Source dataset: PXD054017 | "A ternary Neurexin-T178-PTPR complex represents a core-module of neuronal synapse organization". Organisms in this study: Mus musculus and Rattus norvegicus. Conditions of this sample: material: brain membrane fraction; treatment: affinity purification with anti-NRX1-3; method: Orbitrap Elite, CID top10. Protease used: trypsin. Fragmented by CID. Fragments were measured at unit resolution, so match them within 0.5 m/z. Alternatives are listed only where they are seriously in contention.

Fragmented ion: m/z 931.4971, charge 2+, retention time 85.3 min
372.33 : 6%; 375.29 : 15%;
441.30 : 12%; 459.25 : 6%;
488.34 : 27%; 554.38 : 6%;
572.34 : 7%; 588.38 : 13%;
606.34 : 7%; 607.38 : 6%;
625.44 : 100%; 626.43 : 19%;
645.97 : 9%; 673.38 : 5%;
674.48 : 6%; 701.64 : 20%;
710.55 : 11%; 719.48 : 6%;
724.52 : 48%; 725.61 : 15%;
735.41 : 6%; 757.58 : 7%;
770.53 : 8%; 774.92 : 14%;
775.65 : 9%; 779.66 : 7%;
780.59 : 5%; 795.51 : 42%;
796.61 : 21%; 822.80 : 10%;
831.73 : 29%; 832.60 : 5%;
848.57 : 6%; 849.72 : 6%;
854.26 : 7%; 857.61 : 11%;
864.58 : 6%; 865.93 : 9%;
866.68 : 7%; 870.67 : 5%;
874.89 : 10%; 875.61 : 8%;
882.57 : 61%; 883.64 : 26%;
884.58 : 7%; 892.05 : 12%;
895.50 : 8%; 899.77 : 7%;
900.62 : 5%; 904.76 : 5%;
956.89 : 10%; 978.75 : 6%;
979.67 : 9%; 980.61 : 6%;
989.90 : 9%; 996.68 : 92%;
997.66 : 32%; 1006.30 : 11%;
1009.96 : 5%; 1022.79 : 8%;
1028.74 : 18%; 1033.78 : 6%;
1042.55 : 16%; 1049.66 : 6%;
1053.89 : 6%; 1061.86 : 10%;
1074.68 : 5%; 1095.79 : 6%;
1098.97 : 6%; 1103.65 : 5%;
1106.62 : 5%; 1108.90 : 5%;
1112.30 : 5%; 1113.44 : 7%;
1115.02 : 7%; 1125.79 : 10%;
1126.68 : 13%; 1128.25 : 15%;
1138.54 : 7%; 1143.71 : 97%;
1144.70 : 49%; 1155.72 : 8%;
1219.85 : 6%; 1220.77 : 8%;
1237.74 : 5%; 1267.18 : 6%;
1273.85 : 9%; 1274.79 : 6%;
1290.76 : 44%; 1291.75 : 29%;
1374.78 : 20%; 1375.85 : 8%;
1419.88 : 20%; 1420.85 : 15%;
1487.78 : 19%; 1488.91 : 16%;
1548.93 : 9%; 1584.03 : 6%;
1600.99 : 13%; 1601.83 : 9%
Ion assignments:
375.29 y3 +LSR
488.34 y4 +L
625.44 y5 +H
724.52 y6 +V
795.51 y7 +A
882.57 y8 +S
996.68 y9 +N
1143.71 y10 +F
1290.76 y11 +F
645.97 y11(2+)
1419.88 y12 +E
710.55 y12(2+)
1548.93 y13 +E
774.92 y13(2+)
831.73 y14(2+) +L
572.34 b5
719.48 b6 +F
1138.54 b10
1237.74 b11 +V
1374.78 b12 +H
1487.78 b13 +L
1600.99 b14 +L
864.58 y8-18
979.67 y9-17
1126.68 y10-17
554.38 b5-18
848.57 b7-18
1049.66 b9-18
1220.77 b11-17
626.43 y5 13C
725.61 y6 13C
796.61 y7 13C
883.64 y8 13C
997.66 y9 13C
1144.70 y10 13C
1291.75 y11 13C
1375.85 b12 13C
1420.85 y12 13C
1488.91 b13 13C
1601.83 b14 13C
Call: LSLEEFFNSAVHLLSR
Match probability: 99%
Competing matches: none close
Modifications: none
Intensity explained: 68%
Bonds covered: 13 of 15
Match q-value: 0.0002
Order taken from the database: L1-S2, S15-R16